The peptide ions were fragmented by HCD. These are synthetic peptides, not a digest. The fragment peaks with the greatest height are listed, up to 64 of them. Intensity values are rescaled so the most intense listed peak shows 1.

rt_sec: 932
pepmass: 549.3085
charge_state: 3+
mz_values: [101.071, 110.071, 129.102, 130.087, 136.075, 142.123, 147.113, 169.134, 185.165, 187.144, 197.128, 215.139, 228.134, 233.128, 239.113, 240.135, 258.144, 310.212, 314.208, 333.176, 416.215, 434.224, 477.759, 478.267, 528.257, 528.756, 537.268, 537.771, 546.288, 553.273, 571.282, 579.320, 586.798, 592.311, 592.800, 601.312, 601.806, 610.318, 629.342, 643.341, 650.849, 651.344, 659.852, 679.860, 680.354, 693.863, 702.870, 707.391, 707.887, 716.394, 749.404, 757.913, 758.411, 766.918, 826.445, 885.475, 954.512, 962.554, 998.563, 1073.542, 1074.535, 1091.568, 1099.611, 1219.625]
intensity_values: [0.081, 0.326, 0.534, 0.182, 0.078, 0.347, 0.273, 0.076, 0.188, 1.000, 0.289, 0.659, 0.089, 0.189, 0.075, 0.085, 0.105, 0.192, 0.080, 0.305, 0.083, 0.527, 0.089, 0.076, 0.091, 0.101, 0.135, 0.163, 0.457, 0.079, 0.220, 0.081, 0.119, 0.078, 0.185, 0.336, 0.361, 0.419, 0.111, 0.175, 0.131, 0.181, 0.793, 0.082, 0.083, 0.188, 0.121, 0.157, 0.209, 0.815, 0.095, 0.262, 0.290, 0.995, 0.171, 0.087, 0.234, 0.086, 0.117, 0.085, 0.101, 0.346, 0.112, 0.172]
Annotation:
y1 147.113
y3 333.176
y4 434.224
y5 571.282
y7 826.445
y8 954.512
y8 2+ 477.759
y9 1091.568
y9 2+ 546.288
y10 1219.625
y10 2+ 610.318
y11 2+ 659.852
y12 2+ 716.394
y13 2+ 766.918
b2 215.139
y1-H2O 129.102
y1-NH3 130.087
y2-H2O 258.144
y4-H2O 416.215
y5-H2O 553.273
y9-NH3 1074.535
y9-NH3 2+ 537.771
y10-H2O 2+ 601.312
y10-NH3 2+ 601.806
y11-H2O 2+ 650.849
y11-NH3 2+ 651.344
y12-H2O 2+ 707.391
y12-NH3 2+ 707.887
y13-H2O 2+ 757.913
y13-NH3 2+ 758.411
b2-H2O 197.128
b3-H2O 310.212
a2 187.144
int. VQ 228.134
int. HT 239.113
int. TLV 314.208
immonium Q 101.071
immonium H 110.071
ID: ITLVQHQRVHTGEK
Match probability: 99%
PTMs: none; Elemental formula: C71H120N24O21; Theoretical neutral mass: 1644.9060 Da; Bonds covered: 11 of 13; Measured neutral mass: 1644.904 Da